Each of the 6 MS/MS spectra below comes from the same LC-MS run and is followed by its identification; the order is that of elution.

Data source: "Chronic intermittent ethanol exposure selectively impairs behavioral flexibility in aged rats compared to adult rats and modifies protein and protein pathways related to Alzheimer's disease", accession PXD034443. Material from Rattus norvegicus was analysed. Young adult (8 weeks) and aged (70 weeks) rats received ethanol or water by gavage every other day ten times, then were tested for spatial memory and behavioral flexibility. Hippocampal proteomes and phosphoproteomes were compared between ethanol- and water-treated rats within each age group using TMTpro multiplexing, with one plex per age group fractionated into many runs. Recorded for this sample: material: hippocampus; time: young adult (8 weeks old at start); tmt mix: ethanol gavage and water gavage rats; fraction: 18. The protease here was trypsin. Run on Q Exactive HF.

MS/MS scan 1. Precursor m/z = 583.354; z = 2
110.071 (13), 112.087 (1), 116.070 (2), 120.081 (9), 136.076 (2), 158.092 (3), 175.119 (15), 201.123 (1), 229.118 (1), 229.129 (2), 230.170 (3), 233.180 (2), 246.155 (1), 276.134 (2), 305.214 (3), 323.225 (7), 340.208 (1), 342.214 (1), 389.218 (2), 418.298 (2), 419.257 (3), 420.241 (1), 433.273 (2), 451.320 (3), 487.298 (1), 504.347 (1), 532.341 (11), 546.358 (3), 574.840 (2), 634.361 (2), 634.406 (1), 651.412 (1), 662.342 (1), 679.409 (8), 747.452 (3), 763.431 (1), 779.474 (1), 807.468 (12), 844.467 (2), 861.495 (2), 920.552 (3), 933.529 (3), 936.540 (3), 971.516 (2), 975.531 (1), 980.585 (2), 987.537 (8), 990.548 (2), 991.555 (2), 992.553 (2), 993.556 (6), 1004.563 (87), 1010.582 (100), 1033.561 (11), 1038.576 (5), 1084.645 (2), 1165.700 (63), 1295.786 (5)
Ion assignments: y1 +R at 175.119 | y2 +A at 246.155 | y4 +QL at 487.298 | y5 +F at 634.361 | y6 +L at 747.452 | b1 +(+304.21)-N at 419.257 | b2 +L at 532.341 | b3 +F at 679.409 | b4 +Q at 807.468 | b5 +L at 920.552 | y1-NH3 at 158.092 | y2-NH3 at 229.129 | y3-NH3 at 342.214 | a2 at 504.347 | a3 at 651.412 | a4 at 779.474 | prec-NH3²⁺ at 574.840 | prec at 1165.700 | imm(R-NH3) at 112.087 | imm(F) at 120.081 | intact tag at 305.214
Proposed peptides:
#1 (+304.21)-NLFQLAR: 99%

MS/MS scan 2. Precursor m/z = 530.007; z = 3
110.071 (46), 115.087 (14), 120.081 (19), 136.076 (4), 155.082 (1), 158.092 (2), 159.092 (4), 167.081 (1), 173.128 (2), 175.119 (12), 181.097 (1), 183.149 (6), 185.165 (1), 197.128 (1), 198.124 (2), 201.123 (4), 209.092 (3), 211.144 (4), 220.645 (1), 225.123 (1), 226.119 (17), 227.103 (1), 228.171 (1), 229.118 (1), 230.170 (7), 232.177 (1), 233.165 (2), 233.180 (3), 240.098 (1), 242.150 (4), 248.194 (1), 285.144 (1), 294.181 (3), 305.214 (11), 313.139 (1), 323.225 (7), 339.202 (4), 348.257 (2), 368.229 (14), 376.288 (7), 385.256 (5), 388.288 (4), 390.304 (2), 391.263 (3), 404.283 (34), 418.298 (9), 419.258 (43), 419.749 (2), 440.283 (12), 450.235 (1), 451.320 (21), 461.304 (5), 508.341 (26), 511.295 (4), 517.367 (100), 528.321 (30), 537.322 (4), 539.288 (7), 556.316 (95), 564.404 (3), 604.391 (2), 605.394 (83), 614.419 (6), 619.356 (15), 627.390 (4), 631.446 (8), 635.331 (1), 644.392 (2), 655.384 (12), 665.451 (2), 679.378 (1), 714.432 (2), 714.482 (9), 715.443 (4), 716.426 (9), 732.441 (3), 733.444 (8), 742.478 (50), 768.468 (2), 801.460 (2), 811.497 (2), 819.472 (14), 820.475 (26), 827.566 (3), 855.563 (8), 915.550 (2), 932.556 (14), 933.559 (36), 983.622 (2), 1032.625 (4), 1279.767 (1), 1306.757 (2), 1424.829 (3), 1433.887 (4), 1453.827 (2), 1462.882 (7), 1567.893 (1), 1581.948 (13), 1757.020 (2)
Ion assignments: y1 +K(+304.21) at 451.320 | y2 +G at 508.341 | y3 +P at 605.394 | b1 +(+304.21)-V at 404.283 | b2 +L at 517.367 | b3 +P at 614.419 | b4 +Q at 742.478 | b5 +L at 855.563 | b6 +Q at 983.622 | y4-H2O at 715.443 | y4-NH3 at 716.426 | a1 at 376.288 | a4 at 714.482 | a5 at 827.566 | int. LPQ at 339.202 | intact tag at 305.214
Proposed peptides:
#1 (+304.21)-VLPQLQPGK(+304.21): 99%

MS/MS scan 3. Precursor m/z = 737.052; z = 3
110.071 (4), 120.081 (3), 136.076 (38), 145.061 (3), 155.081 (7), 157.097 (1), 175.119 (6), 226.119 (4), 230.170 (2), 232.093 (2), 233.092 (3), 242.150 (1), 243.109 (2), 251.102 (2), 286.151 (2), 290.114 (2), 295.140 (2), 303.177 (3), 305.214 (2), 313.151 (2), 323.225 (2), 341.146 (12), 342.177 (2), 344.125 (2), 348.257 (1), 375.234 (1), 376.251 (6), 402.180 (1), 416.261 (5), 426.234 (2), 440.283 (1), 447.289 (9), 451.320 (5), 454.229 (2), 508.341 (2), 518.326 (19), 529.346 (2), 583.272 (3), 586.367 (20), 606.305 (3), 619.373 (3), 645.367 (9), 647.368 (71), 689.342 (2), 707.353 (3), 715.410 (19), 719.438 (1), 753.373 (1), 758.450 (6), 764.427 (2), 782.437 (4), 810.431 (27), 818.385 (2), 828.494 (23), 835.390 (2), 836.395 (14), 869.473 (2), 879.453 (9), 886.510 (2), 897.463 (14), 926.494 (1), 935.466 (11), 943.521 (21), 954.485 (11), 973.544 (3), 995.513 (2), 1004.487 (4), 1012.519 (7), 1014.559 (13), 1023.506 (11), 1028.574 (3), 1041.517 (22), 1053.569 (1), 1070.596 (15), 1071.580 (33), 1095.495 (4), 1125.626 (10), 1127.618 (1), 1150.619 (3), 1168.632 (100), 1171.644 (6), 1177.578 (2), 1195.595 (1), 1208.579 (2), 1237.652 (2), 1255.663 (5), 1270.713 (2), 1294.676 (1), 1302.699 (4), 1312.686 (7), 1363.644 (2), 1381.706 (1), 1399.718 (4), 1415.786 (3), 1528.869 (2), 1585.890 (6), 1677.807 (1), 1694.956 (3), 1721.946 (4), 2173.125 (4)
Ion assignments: y1 +R at 175.119 | y2 +Q at 303.177 | y3 +L at 416.261 | y4 +L at 529.346 | y5 +G at 586.367 | y6 +E at 715.410 | y7 +L at 828.494 | y8 +D at 943.521 | y9 +A at 1014.559 | y10 +G at 1071.580 | y11 +P at 1168.632 | y12 +S at 1255.663 | y13 +G at 1312.686 | y14 +S at 1399.718 | b1 +(+304.21)-A at 376.251 | b2 +A at 447.289 | b3 +A at 518.326 | b4 +E at 647.368 | b5 +Y at 810.431 | b6 +S at 897.463 | b7 +G at 954.485 | b8 +S at 1041.517 | b10 +PG at 1195.595 | y2-NH3 at 286.151 | y8-NH3 at 926.494 | y10-H2O at 1053.569 | y11-H2O at 1150.619 | y12-H2O at 1237.652 | y13-H2O at 1294.676 | y14-H2O at 1381.706 | b6-H2O at 879.453 | b8-H2O at 1023.506 | b10-H2O at 1177.578 | b12-H2O at 1363.644 | a1 at 348.257 | a4 at 619.373 | a5 at 782.437 | a6 at 869.473 | int. SG at 145.061 | int. PG at 155.081 | int. PGA at 226.119 | int. SGS at 232.093 | int. YS-H2O at 233.092 | int. LQ at 242.150 | int. YS at 251.102 | int. SPGA at 313.151 | int. PGAD at 341.146 | int. PGADL at 454.229 | int. PGADLE at 583.272 | imm(Y) at 136.076 | intact tag at 305.214
Proposed peptides:
#1 (+304.21)-AAAEYSGSPGADLEGLLQR: 99%

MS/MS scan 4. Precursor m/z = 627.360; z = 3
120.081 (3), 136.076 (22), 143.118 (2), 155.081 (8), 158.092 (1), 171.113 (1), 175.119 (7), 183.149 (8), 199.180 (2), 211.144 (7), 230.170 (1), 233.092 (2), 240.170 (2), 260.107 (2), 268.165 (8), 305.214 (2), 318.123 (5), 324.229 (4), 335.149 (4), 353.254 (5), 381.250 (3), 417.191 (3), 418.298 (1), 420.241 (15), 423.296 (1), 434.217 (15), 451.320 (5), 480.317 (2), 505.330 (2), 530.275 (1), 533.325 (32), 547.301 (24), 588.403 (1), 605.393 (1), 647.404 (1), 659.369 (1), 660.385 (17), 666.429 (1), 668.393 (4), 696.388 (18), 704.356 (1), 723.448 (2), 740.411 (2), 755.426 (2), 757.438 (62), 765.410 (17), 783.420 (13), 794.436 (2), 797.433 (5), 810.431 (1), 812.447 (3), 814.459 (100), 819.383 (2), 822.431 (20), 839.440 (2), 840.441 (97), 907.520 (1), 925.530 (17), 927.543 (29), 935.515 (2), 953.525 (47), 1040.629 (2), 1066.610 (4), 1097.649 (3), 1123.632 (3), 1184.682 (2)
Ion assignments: y1 +R at 175.119 | y2 +C(+57.02) at 335.149 | y3 +V at 434.217 | y4 +I at 547.301 | y5 +L at 660.385 | y6 +P at 757.438 | y7 +G at 814.459 | y8 +I at 927.543 | y9 +L at 1040.629 | y10 +G at 1097.649 | y11 +S at 1184.682 | b1 +(+304.21)-D at 420.241 | b2 +L at 533.325 | b3 +Y at 696.388 | b4 +S at 783.420 | b5 +G at 840.441 | b6 +L at 953.525 | b7 +I at 1066.610 | b8 +G at 1123.632 | y1-NH3 at 158.092 | y2-NH3 at 318.123 | y3-NH3 at 417.191 | y4-NH3 at 530.275 | y6-NH3 at 740.411 | y7-NH3 at 797.433 | b4-H2O at 765.410 | b5-H2O at 822.431 | b6-H2O at 935.515 | a2 at 505.330 | a3 at 668.393 | a4 at 755.426 | a5 at 812.447 | a6 at 925.530 | int. GL-CO at 143.118 | int. GP at 155.081 | int. GL at 171.113 | int. PL-CO at 183.149 | int. PL at 211.144 | int. VC(+57.02) at 260.107 | int. IGP at 268.165 | int. PLI at 324.229 | int. LIGP at 381.250 | int. PLIV at 423.296 | imm(Y) at 136.076 | intact tag at 305.214
Proposed peptides:
#1 (+304.21)-DLYSGLIGPLIVC(+57.02)R: 99%

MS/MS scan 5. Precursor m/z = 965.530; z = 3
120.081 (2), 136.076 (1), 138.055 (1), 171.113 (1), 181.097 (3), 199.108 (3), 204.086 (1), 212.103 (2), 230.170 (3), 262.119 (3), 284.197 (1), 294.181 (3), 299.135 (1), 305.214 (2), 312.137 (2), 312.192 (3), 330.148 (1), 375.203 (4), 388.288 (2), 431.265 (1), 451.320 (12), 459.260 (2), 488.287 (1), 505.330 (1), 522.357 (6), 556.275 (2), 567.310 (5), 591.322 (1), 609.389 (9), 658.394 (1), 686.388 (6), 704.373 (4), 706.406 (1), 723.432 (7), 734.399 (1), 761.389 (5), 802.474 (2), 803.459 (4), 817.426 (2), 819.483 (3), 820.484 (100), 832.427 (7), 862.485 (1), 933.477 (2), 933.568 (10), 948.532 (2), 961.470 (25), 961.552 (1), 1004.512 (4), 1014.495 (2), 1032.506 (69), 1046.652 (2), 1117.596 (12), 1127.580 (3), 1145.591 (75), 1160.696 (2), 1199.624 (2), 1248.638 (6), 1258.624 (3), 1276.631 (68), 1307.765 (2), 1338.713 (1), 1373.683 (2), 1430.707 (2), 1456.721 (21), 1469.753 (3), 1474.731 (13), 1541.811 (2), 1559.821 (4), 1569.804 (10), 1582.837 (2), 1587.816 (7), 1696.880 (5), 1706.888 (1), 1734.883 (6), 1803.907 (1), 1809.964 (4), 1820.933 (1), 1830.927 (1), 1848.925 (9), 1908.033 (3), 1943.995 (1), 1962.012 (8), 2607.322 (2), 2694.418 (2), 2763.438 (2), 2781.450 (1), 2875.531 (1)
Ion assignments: y1 +K(+304.21) at 451.320 | y2 +A at 522.357 | y3 +S at 609.389 | y4 +N at 723.432 | y5 +P at 820.484 | y6 +I at 933.568 | y7 +L at 1046.652 | y8 +N at 1160.696 | y9 +F at 1307.765 | b2 +(+304.21)-FD at 567.310 | b3 +H at 704.373 | b4 +G at 761.389 | b5 +A at 832.427 | b6 +E at 961.470 | b7 +A at 1032.506 | b8 +I at 1145.591 | b9 +M at 1276.631 | b10 +P at 1373.683 | b11 +T at 1474.731 | b12 +I at 1587.816 | b13 +F at 1734.883 | b14 +N at 1848.925 | b15 +L at 1962.012 | y2-NH3 at 505.330 | y4-NH3 at 706.406 | y5-H2O at 802.474 | y5-NH3 at 803.459 | b7-H2O at 1014.495 | b8-H2O at 1127.580 | b9-H2O at 1258.624 | b11-H2O at 1456.721 | b12-H2O at 1569.804 | b14-H2O at 1830.927 | b15-H2O at 1943.995 | a6 at 933.477 | a7 at 1004.512 | a8 at 1117.596 | a9 at 1248.638 | a12 at 1559.821 | a13 at 1706.888 | a14 at 1820.933 | int. PT-CO at 171.113 | int. PT-H2O at 181.097 | int. PT at 199.108 | int. PN at 212.103 | int. FN at 262.119 | int. PTI-H2O at 294.181 | int. PNS at 299.135 | int. MPT-H2O at 312.137 | int. PTI at 312.192 | int. MPT at 330.148 | int. IFN at 375.203 | int. PTIF at 459.260 | int. IFNL at 488.287 | int. PTIFNL at 686.388 | imm(F) at 120.081 | intact tag at 305.214
Proposed peptides:
#1 (+304.21)-FDHGAEAIMPTIFNLIPNSAK(+304.21): 99%

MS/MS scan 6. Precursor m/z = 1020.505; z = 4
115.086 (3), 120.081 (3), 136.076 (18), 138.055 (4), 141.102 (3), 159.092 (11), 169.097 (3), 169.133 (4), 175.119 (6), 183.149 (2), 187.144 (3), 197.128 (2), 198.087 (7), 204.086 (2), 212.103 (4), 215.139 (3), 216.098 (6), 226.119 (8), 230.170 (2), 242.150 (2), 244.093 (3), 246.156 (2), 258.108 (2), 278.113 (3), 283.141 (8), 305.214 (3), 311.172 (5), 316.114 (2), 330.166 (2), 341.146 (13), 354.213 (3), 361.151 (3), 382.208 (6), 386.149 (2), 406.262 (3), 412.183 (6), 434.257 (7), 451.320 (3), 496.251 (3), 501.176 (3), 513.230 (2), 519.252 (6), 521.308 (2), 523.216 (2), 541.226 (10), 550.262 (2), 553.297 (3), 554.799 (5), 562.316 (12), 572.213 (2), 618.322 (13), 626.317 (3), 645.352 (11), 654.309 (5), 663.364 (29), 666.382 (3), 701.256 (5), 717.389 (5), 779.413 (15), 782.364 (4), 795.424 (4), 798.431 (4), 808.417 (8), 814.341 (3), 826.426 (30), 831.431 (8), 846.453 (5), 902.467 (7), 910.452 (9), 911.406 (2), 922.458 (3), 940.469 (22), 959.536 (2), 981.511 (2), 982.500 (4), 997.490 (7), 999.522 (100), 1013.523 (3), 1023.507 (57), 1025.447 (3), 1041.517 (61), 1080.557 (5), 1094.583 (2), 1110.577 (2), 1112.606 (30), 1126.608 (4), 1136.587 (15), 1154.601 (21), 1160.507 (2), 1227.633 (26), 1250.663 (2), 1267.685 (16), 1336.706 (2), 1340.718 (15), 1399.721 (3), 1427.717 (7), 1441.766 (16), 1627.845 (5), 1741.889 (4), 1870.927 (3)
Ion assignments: y1 +R at 175.119 | y2 +A at 246.156 | y5 +EGS at 519.252 | y6 +V at 618.322 | y7 +V at 717.389 | y8 +N at 831.431 | y9 +A at 902.467 | y10 +P at 999.522 | y11 +L at 1112.606 | y12 +D at 1227.633 | y13 +L at 1340.718 | y14 +T at 1441.766 | y15 +W at 1627.845 | y16 +N at 1741.889 | y17 +E at 1870.927 | b1 +(+304.21)-E at 434.257 | b2 +Q at 562.316 | b3 +T at 663.364 | b4 +Y at 826.426 | b5 +N at 940.469 | b6 +T at 1041.517 | b7 +L at 1154.601 | b8 +L at 1267.685 | b9 +C(+57.02) at 1427.717 | y10-H2O at 981.511 | y10-NH3 at 982.500 | b3-H2O at 645.352 | b4-H2O at 808.417 | b5-H2O at 922.458 | b6-H2O at 1023.507 | b7-H2O at 1136.587 | b8-NH3 at 1250.663 | a1 at 406.262 | a4 at 798.431 | a6 at 1013.523 | a7 at 1126.608 | a9 at 1399.721 | int. PA-CO at 141.102 | int. PA at 169.097 | int. TL-CO at 187.144 | int. TL-H2O at 197.128 | int. NT-H2O at 198.087 | int. TL at 215.139 | int. NT at 216.098 | int. PQ at 226.119 | int. LQ at 242.150 | int. QD at 244.093 | int. QE at 258.108 | int. YN at 278.113 | int. PAN at 283.141 | int. DAE at 316.114 | int. TLD at 330.166 | int. PQD at 341.146 | int. PANV at 382.208 | int. C(+57.02)PQ at 386.149 | int. PQDA at 412.183 | int. C(+57.02)PQD at 501.176 | int. PQDAE at 541.226 | int. PQDAEL at 654.309 | imm(Y) at 136.076 | imm(W) at 159.092 | intact tag at 305.214
Proposed peptides:
#1 (+304.21)-EQTYNTLLC(+57.02)PQDAELQENWTLDLPANVVEGSAR: 99%